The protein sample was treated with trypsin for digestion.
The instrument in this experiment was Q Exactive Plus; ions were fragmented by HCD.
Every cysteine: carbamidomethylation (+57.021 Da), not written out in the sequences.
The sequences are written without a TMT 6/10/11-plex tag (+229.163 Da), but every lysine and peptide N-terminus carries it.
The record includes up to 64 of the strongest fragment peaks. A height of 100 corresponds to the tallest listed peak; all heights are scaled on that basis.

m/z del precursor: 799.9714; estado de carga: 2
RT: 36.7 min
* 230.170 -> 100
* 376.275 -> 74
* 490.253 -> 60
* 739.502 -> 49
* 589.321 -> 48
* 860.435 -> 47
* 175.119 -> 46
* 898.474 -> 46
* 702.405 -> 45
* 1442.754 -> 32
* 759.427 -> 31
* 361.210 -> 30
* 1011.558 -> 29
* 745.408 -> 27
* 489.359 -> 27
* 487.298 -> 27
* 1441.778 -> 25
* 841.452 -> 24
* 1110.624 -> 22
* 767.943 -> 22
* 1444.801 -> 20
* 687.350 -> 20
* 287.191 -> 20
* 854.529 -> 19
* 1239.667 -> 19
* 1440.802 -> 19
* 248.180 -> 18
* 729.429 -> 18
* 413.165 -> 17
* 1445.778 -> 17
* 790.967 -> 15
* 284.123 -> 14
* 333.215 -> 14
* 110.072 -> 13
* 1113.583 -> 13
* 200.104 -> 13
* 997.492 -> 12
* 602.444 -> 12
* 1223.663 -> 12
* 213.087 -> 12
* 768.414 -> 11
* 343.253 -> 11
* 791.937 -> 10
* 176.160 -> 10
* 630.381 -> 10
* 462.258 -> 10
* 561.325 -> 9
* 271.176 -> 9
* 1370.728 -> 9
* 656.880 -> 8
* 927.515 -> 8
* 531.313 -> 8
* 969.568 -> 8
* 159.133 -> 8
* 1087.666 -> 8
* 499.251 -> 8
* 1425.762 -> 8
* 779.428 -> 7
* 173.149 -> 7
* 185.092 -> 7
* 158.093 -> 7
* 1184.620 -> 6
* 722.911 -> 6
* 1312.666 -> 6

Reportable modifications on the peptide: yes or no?
No, none.

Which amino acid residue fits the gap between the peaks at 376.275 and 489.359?
A gap of 113.084 fits leucine or isoleucine (L/I), residue mass 113.084.

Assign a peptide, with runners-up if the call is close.
GPFVDDHLIK (confident)

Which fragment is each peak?
y1 at 376.275; y2 at 489.359; y3 at 602.444; y4 at 739.502; y5 at 854.529; y9++ at 656.880; b1 at 287.191; b3 at 531.313; b4 at 630.381; b5 at 745.408; b6 at 860.435; b7 at 997.492; b7++ at 499.251; b9 at 1223.663; precursor-H2O++ at 790.967; imm(H) at 110.072; intact tag at 230.170
Probably mixed in: MEVLGPAGEAQLR, 2+, precursor 800.44. Ions: y1 at 175.119; y4 at 487.298; b2 at 490.253; b3 at 589.321; b4 at 702.405; b5 at 759.427; y8 at 841.452; y9 at 898.474; b7 at 927.515; y10 at 1011.558; y11 at 1110.624; b9 at 1113.583; b10 at 1184.620; y12 at 1239.667; b12 at 1425.762